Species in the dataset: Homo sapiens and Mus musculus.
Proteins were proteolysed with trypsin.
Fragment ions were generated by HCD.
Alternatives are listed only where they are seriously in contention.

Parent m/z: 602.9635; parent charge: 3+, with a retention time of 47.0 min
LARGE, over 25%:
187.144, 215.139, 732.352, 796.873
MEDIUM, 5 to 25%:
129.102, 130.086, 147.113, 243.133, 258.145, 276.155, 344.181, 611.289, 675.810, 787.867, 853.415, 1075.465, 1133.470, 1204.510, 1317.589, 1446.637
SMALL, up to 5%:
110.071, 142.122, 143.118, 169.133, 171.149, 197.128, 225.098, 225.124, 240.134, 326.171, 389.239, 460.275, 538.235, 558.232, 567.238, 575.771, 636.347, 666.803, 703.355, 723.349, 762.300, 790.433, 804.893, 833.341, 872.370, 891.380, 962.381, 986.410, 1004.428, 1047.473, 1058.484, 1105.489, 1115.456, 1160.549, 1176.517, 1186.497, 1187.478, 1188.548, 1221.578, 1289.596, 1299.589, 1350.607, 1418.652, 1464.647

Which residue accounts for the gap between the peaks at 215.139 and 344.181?
Delta = 129.042; match: glutamate (E) (residue mass 129.043).

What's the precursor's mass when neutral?
1805.869 Da, i.e. (m/z − 1.00728) × 3.

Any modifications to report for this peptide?
No.

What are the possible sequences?
TLEIEACRGMNEALEK - very high, 99%

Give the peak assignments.
mz,ion
129.102,y1-H2O
130.086,y1-NH3
147.113,y1
187.144,a2
197.128,b2-H2O
215.139,b2
225.124,internal-LE-H2O
243.133,internal-LE
258.145,y2-H2O
276.155,y2
326.171,b3-H2O
344.181,b3
389.239,y3
460.275,y4
575.771,y10 2+
611.289,y11 2+
666.803,y12-H2O 2+
675.810,y12 2+
703.355,y6
723.349,y13-H2O 2+
732.352,y13 2+
787.867,y14-H2O 2+
796.873,y14 2+
853.415,y15 2+
1221.578,y11
1350.607,y12

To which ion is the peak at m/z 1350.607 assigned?
The signal at m/z 1350.607 corresponds to y12, namely the last 12 residues (EACRGMNEALEK), charge 1+.